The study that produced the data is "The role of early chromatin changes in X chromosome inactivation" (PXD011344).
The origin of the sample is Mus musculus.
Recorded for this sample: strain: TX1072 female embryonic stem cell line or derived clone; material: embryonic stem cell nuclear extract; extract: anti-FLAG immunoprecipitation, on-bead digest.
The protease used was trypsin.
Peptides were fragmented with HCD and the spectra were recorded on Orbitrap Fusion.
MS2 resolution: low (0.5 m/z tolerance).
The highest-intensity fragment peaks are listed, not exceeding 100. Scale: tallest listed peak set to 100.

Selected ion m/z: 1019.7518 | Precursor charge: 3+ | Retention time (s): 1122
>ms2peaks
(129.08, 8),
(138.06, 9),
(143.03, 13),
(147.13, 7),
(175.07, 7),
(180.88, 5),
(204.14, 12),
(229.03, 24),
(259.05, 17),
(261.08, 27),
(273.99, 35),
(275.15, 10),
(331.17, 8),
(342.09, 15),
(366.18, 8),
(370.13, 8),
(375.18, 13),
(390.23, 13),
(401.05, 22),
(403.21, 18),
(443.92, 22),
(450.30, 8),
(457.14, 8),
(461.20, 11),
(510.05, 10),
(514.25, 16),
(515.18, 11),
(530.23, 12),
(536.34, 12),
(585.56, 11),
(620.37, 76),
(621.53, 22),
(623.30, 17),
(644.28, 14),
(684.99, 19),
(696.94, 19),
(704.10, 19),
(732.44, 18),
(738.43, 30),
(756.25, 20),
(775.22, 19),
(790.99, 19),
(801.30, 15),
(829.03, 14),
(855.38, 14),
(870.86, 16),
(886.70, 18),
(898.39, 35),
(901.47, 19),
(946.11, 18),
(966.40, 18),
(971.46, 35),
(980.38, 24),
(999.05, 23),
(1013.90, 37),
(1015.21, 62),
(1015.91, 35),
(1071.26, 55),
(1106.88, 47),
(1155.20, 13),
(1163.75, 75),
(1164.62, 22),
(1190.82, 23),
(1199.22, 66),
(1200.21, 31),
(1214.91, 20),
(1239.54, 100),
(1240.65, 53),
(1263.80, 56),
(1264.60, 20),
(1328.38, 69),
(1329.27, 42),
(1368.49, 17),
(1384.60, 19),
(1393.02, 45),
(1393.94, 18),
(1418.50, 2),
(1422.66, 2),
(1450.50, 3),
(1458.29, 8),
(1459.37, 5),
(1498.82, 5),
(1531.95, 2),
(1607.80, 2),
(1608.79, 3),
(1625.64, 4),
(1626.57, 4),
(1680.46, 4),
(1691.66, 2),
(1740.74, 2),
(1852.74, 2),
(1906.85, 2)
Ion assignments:
ion	m/z
y12+	1239.54
y12++	620.37
y22++	1163.75
y25++	1328.38
y23++	1199.22
y24++	1263.80
y20++	1071.26
y12+ isotope	1240.65
y21++	1106.88
y26++	1393.02
y9+	898.39
b3+	273.99
y21+++	738.43
y13++	684.99
b4+	403.21
y6+	623.30
y13+	1368.49
y16++	870.86
b5-H2O+	514.25
a4+	375.18
b2+	143.03
y5+	536.34
y2++ or b3++	138.06
y1-H2O+	129.08
y27++	1458.29
b6++	331.17
y1+	147.13
y15+ isotope	1626.57
y15+	1625.64
y15-NH3+	1608.79
y17-NH3+	1852.74
y16+	1740.74
Best candidate: AAMEEEANAEAAEDQEEPEDTACSSSSKK, confident
Modifications: none | Molecular formula: C119H189N33O57S2 | Calculated monoisotopic mass: 3056.2346 Da | Precursor error: -0.4 ppm | Backbone bonds with an ion: 16 of 28 | Protein: Activator of basal transcription 1 (Abt1, Q9QYL7) | Species: Mus musculus | Order not shown by the fragments: E10-E13, Q15-E16, P18-D20, T21-C23, S25-K28